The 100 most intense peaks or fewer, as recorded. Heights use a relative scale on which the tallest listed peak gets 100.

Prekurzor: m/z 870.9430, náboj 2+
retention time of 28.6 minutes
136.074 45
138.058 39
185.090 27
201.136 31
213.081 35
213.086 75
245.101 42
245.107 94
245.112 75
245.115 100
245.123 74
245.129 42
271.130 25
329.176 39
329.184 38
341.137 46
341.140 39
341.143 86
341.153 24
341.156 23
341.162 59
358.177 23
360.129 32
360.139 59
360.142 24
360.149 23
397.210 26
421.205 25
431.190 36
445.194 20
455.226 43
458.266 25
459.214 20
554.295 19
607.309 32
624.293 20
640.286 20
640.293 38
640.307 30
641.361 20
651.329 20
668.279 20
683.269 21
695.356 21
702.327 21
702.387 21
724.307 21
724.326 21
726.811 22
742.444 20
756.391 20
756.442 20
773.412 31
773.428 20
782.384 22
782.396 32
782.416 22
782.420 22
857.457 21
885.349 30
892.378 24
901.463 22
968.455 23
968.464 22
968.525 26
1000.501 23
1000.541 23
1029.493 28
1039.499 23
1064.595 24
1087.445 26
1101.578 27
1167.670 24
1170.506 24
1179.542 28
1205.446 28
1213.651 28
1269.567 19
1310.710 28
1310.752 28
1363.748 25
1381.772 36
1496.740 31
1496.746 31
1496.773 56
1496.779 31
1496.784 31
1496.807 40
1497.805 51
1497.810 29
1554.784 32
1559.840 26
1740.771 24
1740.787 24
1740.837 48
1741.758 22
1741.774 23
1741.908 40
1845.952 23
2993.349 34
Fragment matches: 245.112 y2; 360.139 y3; 455.226 y4-H2O; 640.293 b6; 1381.772 b13; 1554.784 y14; 773.412 y7; 1496.746 b14; 1101.578 y10; 1363.748 b13-H2O; 1039.499 b10; 1000.541 y9; 968.464 b9; 724.307 b7-NH3; 702.387 y6; 756.391 y7-NH3
Candidate sequences: {"ADPDQITNIAKTIDPE": 0.90}
Mods: none; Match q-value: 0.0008; Order taken from the database: A1-D2, P3-I6, N8-I9, K11-I13, P15-E16

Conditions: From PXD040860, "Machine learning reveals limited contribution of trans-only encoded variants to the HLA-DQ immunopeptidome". The specimen is from Homo sapiens. Recorded for this sample: run type: fraction series; strain: IHW09075; material: HLA-homozygous B lymphoblastoid cells; medium: RPMI with 15% fetal bovine serum and sodium pyruvate; extract: HLA-DQ-bound peptides (SPVL3 antibody affinity eluate); fraction: RP-HPLC fraction 22. These are peptides measured without any protease digest. Acquisition was done on TripleTOF 5600.